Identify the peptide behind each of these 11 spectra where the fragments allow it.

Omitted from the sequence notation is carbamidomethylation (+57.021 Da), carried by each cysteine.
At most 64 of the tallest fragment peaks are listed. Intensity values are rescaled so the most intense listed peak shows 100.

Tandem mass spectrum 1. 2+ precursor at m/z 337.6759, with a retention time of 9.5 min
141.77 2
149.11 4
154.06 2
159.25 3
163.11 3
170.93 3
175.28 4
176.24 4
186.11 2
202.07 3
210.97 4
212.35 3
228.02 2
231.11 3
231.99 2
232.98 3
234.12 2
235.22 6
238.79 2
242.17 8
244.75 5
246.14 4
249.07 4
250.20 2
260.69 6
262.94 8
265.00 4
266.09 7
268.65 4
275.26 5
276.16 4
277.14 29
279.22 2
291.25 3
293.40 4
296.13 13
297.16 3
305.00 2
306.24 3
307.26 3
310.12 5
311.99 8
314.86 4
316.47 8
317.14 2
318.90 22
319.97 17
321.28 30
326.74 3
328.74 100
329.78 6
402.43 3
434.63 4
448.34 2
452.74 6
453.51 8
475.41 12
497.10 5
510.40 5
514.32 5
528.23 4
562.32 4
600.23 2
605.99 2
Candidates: unknown

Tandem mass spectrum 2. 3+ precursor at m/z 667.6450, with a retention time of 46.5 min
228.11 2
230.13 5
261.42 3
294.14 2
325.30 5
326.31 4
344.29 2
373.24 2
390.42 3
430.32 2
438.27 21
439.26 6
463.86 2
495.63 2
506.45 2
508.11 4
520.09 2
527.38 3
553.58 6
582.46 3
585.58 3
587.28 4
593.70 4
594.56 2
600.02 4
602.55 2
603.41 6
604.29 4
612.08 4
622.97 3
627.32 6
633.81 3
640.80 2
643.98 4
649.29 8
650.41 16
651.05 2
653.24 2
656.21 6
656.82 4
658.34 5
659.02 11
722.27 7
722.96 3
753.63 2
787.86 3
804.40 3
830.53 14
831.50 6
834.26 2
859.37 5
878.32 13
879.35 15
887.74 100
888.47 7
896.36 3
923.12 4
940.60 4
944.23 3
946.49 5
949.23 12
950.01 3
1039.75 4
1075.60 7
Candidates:
* NINSEASDDEFRDLFTK [95%]
Fragment ions: {"228.11": "b2", "325.30": "b3-NH3", "830.53": "y14 2+", "879.35": "y15-NH3 2+", "887.74": "y15 2+", "944.23": "y16 2+", "946.49": "b9", "1075.60": "b10"}

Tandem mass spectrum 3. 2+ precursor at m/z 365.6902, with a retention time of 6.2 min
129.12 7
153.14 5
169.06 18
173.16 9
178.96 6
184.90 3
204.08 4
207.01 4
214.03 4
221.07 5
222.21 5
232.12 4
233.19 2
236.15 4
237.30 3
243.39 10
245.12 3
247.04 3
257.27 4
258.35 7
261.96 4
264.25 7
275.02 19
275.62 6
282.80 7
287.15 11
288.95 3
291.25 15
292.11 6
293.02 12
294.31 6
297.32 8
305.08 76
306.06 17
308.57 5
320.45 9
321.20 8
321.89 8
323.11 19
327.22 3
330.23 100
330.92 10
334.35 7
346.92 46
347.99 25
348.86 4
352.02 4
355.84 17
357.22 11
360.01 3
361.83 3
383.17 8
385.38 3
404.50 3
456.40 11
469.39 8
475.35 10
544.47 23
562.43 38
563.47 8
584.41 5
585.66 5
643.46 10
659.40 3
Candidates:
* APSAEQK [95%]
Fragment ions: {"169.06": "b2", "257.27": "y2-H2O", "275.02": "y2", "327.22": "b4", "330.23": "y6 2+", "456.40": "b5", "475.35": "y4", "562.43": "y5", "563.47": "y5 M+1", "584.41": "b6", "659.40": "y6"}

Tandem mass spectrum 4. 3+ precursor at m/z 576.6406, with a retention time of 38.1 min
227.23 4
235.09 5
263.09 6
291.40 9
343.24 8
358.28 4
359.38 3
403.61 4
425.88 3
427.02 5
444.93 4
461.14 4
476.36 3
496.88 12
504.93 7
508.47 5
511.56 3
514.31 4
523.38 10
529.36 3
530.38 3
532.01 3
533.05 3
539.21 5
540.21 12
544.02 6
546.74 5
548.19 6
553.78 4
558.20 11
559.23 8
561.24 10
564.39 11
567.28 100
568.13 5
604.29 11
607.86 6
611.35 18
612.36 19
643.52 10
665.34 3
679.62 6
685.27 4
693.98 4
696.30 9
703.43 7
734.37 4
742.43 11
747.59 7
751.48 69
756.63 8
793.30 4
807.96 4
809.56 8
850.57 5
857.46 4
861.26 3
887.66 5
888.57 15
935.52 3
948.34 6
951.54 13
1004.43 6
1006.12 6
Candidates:
* LLDTAQAYGVEHVVGR [98%]
Fragment ions: {"227.23": "b2", "514.31": "b5", "544.02": "y10 2+", "567.28": "y5", "568.13": "y5 M+1", "607.86": "y11 2+", "643.52": "y12 2+", "693.98": "y13 2+", "696.30": "y6", "742.43": "y14-H2O 2+", "751.48": "y14 2+", "807.96": "y15 2+"}

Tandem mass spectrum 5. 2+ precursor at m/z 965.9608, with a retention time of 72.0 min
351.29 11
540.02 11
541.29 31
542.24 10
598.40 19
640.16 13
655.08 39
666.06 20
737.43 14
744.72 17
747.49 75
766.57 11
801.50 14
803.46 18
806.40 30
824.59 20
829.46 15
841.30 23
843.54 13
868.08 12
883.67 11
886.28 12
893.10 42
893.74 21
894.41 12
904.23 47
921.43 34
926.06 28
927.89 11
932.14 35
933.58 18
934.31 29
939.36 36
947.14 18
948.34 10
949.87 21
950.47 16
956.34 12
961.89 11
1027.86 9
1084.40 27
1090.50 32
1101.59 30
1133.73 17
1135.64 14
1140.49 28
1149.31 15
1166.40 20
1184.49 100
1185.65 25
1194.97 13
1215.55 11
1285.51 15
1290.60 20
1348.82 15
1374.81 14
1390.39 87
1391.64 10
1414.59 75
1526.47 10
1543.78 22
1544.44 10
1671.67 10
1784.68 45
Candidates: no confident match

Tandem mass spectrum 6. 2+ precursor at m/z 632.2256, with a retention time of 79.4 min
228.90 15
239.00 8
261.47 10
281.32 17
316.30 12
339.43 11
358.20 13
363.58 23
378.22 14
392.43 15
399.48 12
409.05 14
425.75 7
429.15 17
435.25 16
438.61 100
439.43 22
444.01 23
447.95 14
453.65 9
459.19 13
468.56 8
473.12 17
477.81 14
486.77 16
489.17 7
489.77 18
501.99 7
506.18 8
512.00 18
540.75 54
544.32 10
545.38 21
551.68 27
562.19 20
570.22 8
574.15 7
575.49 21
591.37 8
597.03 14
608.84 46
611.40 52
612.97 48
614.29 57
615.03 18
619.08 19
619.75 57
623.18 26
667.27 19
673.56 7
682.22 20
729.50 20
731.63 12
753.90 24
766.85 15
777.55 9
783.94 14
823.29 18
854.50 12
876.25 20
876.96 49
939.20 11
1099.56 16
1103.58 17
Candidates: no reliable match

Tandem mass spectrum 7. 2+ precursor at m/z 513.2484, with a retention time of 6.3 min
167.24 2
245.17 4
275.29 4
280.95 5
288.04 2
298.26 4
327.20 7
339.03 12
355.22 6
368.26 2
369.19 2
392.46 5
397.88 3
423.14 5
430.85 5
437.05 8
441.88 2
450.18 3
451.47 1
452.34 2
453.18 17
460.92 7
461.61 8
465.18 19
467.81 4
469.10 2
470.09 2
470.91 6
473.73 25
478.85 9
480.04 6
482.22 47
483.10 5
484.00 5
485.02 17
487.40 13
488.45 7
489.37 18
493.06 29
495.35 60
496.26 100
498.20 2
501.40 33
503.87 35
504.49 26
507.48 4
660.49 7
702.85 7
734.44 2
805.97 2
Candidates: none found

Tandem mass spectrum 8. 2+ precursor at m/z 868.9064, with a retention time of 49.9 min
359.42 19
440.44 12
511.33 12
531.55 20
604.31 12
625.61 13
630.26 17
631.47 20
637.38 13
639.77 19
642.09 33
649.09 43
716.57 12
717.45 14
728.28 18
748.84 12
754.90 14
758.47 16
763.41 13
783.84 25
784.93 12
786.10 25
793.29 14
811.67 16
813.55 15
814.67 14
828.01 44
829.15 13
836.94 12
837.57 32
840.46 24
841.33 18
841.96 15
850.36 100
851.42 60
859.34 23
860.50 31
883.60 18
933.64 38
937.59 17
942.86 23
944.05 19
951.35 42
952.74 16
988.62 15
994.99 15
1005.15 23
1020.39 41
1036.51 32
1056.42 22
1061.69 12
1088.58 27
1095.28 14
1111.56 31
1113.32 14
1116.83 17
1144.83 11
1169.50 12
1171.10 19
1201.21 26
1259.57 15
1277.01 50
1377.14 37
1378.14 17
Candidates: no reliable match

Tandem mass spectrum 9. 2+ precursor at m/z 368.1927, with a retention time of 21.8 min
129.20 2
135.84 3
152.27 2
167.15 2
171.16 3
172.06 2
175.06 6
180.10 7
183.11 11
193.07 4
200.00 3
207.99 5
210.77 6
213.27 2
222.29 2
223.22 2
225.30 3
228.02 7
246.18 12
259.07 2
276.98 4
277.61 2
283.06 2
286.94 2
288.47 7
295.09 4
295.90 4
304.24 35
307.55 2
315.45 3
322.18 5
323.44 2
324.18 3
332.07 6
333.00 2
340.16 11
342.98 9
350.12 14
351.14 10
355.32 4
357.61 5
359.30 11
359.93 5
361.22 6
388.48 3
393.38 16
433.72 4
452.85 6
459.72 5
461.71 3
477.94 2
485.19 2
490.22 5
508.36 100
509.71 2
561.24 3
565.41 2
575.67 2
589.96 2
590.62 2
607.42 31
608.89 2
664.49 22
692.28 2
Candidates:
* AGVDFAR [90%]
Fragment ions: {"175.06": "y1", "246.18": "y2", "304.24": "y5 2+", "342.98": "b4", "359.30": "p-H2O 2+", "393.38": "y3", "508.36": "y4", "561.24": "b6", "607.42": "y5", "664.49": "y6"}

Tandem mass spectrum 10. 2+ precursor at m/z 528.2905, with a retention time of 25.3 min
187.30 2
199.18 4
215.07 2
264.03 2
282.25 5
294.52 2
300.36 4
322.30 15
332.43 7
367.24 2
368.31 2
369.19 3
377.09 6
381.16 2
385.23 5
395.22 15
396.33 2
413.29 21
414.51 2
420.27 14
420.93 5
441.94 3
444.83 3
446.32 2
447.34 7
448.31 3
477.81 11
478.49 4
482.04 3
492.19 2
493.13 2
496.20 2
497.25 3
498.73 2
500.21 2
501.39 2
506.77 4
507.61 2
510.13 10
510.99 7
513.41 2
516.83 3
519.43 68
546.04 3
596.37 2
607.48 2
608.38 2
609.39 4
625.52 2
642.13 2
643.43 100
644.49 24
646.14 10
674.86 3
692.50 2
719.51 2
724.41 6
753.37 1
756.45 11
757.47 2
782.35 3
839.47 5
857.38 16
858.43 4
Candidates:
* EGLIPELER [55%]
* other [45%]
Fragment ions: {"282.25": "b3-H2O", "300.36": "b3", "322.30": "y5 2+", "395.22": "b4-H2O", "396.33": "b4-H2O M+1", "413.29": "b4", "510.13": "b5", "519.43": "p-H2O 2+", "643.43": "y5", "644.49": "y5 M+1", "756.45": "y6", "757.47": "y6 M+1"}

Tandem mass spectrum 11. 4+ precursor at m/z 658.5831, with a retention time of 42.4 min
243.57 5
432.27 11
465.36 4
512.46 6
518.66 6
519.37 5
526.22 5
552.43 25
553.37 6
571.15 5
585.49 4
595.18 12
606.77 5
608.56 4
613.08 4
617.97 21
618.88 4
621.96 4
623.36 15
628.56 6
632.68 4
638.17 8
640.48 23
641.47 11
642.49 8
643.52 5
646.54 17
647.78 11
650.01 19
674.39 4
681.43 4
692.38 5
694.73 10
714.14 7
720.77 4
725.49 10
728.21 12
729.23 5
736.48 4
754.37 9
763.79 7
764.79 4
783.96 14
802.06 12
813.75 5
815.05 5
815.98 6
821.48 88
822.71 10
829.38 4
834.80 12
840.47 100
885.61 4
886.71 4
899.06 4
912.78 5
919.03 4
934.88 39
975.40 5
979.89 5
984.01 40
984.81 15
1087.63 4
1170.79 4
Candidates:
* LGGGSSSSDRGEVNHVITNVISFGNK [80%]
* LGGGSSTSDRGEVNHVVTNVISFGNK [10%]
The evidence is split between these peptides.
Fragment ions, assuming the first: {"465.36": "y4", "552.43": "y5", "553.37": "y5 M+1", "595.18": "b13 2+", "720.77": "b15 2+", "725.49": "y20 3+", "754.37": "y21 3+", "802.06": "y23 3+", "821.48": "y24 3+", "840.47": "y25 3+", "934.88": "b19 2+", "984.01": "b20 2+"}

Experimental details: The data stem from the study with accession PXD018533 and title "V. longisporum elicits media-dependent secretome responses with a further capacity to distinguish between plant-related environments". The biological material was derived from Verticillium longisporum. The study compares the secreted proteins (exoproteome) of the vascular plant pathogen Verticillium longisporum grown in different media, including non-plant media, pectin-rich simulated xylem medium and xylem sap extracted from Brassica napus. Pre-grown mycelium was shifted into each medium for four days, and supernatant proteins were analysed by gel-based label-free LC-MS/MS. Sample details: strain: Vl43; material: culture supernatant (exoproteome); medium: simulated xylem medium; time: 4 days in test medium after 4 days pre-culture. Digestion enzyme: trypsin. Mass spectrometer LTQ Orbitrap Velos, fragmentation CID. Fragment m/z values are accurate only to about 0.5.